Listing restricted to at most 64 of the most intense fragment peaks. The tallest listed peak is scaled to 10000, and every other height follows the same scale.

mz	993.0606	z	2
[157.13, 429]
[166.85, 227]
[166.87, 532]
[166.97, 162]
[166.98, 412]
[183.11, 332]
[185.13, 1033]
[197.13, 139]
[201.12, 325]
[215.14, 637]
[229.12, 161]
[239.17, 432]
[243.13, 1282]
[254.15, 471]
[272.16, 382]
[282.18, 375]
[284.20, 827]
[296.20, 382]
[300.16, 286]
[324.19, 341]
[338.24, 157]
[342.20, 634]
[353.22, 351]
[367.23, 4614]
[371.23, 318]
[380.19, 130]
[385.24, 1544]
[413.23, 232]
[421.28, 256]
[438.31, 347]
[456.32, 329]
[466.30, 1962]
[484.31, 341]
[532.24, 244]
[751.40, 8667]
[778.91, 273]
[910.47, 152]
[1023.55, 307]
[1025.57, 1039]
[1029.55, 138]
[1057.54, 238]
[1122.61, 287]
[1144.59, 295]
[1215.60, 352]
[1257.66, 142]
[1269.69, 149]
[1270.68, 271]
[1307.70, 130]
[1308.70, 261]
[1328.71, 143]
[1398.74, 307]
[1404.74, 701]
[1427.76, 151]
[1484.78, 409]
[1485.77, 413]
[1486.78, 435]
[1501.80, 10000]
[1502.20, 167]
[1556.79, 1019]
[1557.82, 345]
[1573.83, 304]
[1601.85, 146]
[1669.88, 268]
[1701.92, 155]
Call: ALVTVPPGQVISYATLAER
Reliability: secure
Elemental formula: C90H149N23O27
Calculated monoisotopic mass: 1984.0993 Da
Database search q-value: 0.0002
Taxon: Paracoccus denitrificans
Precursor neutral mass: 1984.107 Da
Annotated peaks: 910.47 (y8); 1023.55 (y9 +I); 1122.61 (y10 +V); 1307.70 (y12 +GQ); 1404.74 (y13 +P); 1501.80 (y14 +P); 751.40 (y14^2); 1701.92 (y16 +TV); 185.13 (b2 +AL); 284.20 (b3 +V); 385.24 (b4 +T); 484.31 (b5 +V); 1484.78 (y14-NH3); 367.23 (b4-H2O); 466.30 (b5-H2O); 157.13 (a2); 456.32 (a5); 183.11 (VT-H2O internal); 197.13 (VP internal); 201.12 (VT internal); 215.14 (TL internal); 380.19 (PPGQ internal)

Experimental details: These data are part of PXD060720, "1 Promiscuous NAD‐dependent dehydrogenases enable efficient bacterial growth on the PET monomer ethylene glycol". Sample: Paracoccus denitrificans SD1. Sample details: material: cells. Protein cleavage by trypsin. Spectra from Orbitrap Exploris 480, fragmentation method HCD.